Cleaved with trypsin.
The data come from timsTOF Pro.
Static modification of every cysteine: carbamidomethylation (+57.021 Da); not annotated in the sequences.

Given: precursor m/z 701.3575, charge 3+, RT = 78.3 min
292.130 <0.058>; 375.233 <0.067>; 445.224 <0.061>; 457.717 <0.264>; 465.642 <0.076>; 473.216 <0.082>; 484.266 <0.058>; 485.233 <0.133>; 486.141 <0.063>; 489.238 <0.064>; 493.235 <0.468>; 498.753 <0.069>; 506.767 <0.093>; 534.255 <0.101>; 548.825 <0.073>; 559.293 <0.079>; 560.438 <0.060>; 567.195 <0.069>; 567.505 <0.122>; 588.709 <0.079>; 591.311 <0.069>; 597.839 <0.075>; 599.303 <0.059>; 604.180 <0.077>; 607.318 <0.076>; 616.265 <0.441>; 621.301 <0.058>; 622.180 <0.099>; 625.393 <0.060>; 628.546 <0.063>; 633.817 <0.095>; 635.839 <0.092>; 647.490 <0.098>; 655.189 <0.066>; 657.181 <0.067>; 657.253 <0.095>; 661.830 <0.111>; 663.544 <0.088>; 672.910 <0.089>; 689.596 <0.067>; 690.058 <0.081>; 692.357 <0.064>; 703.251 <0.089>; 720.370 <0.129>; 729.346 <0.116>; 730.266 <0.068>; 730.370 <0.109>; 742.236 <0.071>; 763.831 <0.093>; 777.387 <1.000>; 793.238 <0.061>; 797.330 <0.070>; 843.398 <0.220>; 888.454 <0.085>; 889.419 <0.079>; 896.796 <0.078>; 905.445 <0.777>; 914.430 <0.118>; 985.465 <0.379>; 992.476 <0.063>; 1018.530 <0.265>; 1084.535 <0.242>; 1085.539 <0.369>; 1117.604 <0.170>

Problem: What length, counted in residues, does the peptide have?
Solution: The peptide is 20 residues long.

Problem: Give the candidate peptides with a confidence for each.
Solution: DRGATDINAAVLQGVDMISR
Match confidence: 0.99

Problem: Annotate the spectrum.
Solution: 777.39 y7, 905.45 y8, 493.24 b10++, 616.27 b6, 985.47 b10, 1018.53 y9, 457.72 b9++, 1084.54 b11, 843.40 b8, 1117.60 y10, 720.37 y6, 914.43 b9, 729.35 b7, 534.26 b11-NH3++, 375.23 y3, 621.30 y5

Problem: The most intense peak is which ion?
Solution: At m/z 777.387: y7, corresponding to the last 7 residues (GVDMISR), charge 1+.

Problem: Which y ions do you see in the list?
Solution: y3, y5, y6, y7, y8, y9 and y10.

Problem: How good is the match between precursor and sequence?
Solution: The theoretical m/z is 701.3601, which gives an error of -3.8 ppm.

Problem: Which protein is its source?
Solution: Inter-alpha-trypsin inhibitor heavy chain H3-like isoform X1 (LOC109074979, A0A9Q9YLZ8, Cyprinus carpio), residues 343 to 362; the same sequence is also encoded elsewhere (other genes: 8).